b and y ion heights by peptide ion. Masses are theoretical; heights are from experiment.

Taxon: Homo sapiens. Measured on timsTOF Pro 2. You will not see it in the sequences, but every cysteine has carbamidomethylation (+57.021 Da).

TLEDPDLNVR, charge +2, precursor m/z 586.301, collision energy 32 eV
344.1816 14 b3; 388.2303 6 y3; 459.2086 21 b4; 501.3144 37 y4; 616.3413 15 y5; 713.3940 100 y6; 828.4210 43 y7; 957.4636 53 y8
1070.5476 9 y9

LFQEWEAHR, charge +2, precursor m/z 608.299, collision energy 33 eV
261.1598 32 b2; 312.1779 24 y2; 383.2150 26 y3; 389.2183 17 b3; 512.2576 38 y4; 518.2609 16 b4; 698.3369 76 y5; 827.3795 100 y6
955.4380 28 y7; 1102.5065 16 y8

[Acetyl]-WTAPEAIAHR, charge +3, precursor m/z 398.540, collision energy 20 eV
312.1779 18 y2; 383.2150 73 y3; 510.2509 100 b9++; 696.3787 67 y6; 882.4356 86 b8

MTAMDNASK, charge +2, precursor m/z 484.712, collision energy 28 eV
233.0954 37 b2; 419.2249 41 y4; 534.2518 55 y5; 665.2923 45 y6; 736.3294 100 y7; 837.3771 69 y8

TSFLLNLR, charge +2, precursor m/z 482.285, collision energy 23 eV
288.2030 57 y2; 336.1554 66 b3; 402.2459 100 y3; 515.3300 69 y4; 628.4141 51 y5; 775.4825 51 y6; 862.5145 40 y7

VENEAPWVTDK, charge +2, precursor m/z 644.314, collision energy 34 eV
343.1612 86 b3; 363.1874 87 y3; 462.2558 64 y4; 472.2038 71 b4; 745.3879 100 y6; 816.4250 62 y7; 826.3730 51 b7; 1059.5105 61 y9

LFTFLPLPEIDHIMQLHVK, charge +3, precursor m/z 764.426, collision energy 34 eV
261.1598 23 b2; 362.2074 56 b3; 383.2401 3 y3; 496.3242 11 y4; 503.2867 14 y8++; 509.2758 19 b4; 560.8002 24 y9++; 617.3423 15 y10++
622.3599 18 b5; 624.3828 14 y5; 681.8635 11 y11++; 719.4127 11 b6; 730.3900 48 y12++; 755.4233 24 y6; 786.9319 13 y13++; 832.4968 9 b7
835.4584 100 y14++; 868.5073 16 y7; 892.0004 30 y15++; 965.5346 21 y16++; 1005.5662 7 y8; 1016.0584 11 y17++; 1023.5477 12 b17++; 1089.5927 9 y18++
1120.5931 17 y9; 1233.6772 4 y10; 1286.7031 5 b11; 1459.7726 1 y12

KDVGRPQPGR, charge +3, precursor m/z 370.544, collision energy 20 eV
327.1901 15 b6++; 329.1932 10 y3; 384.2172 17 y7++; 433.7514 43 y8++; 457.2518 8 y4; 491.2649 100 y9++; 554.3045 8 y5; 653.3729 2 b6
781.4315 5 b7

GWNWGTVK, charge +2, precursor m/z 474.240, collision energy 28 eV
347.2289 6 y3; 358.1510 39 b3; 404.2504 25 y4; 590.3297 87 y5; 704.3726 100 y6; 801.3679 17 b7

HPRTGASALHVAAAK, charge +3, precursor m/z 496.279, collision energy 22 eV
298.6794 82 y6++; 360.2242 100 y4; 390.7400 92 y8++; 459.2926 31 y5; 492.2677 33 b4; 514.7728 63 b10++; 549.2892 41 b5; 564.3071 87 b11++
596.3515 74 y6; 599.8256 81 b12++; 635.3442 80 b13++; 670.8627 52 b14++; 675.3860 53 y14++; 707.3583 30 b7; 709.4355 49 y7; 780.4727 35 y8
867.5047 57 y9; 891.4796 47 b9

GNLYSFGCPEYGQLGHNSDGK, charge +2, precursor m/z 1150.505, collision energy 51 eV
285.1557 58 b3; 319.1612 48 y3; 448.2191 58 b4; 520.2361 82 y5; 535.2511 60 b5; 657.2951 60 y6; 682.3195 79 b6; 714.3165 80 y7
739.3409 67 b7; 827.4006 100 y8; 899.3716 36 b8; 1012.4807 41 y10; 1125.4669 29 b10; 1175.5439 32 y11; 1304.5865 67 y12; 1401.6393 12 y13
1473.6104 37 b13; 1561.6700 25 y14; 1618.6914 52 y15